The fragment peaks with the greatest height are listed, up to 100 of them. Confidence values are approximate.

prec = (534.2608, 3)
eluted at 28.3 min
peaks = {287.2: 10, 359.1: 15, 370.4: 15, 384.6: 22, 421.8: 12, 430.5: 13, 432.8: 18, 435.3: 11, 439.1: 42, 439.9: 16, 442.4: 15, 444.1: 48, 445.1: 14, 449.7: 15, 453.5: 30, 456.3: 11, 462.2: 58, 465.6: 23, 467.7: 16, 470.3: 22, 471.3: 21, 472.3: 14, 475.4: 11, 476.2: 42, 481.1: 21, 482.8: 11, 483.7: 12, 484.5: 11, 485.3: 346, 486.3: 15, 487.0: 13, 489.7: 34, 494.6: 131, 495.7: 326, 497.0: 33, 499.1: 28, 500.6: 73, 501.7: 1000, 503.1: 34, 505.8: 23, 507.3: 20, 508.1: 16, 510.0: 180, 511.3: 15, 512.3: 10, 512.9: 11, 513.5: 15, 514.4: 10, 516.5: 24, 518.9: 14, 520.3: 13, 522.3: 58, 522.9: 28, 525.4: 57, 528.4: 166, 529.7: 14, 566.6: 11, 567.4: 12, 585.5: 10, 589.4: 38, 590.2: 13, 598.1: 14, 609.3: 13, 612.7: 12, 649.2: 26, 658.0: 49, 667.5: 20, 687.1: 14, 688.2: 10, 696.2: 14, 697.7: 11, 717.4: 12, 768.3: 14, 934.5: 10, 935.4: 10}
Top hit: [TMT6plex]-IQPVTHSGQHS[Phospho]T (80%); else [TMT6plex]-IQPVTHSGQHST[Phospho] (15%)
Too few site-determining ions to place the modification firmly.
Measured neutral mass: 1599.761 Da
Annotation for the first candidate:
494.6,b11³⁺
497.0,b7²⁺
501.7,prec-H3PO4³⁺
525.4,b8²⁺
528.4,prec-H2O³⁺
589.4,b9²⁺
658.0,b10²⁺

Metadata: This sample is of Mus musculus origin. Conditions of this sample: material: striatum; treatment: L-DOPA; extract: phosphopeptide enrichment (Fe-NTA). Peptides were generated by digestion with trypsin. Fragmentation was carried out by CID, with Orbitrap Fusion as the instrument. Fragment masses are of low resolution, good to about 0.5 m/z.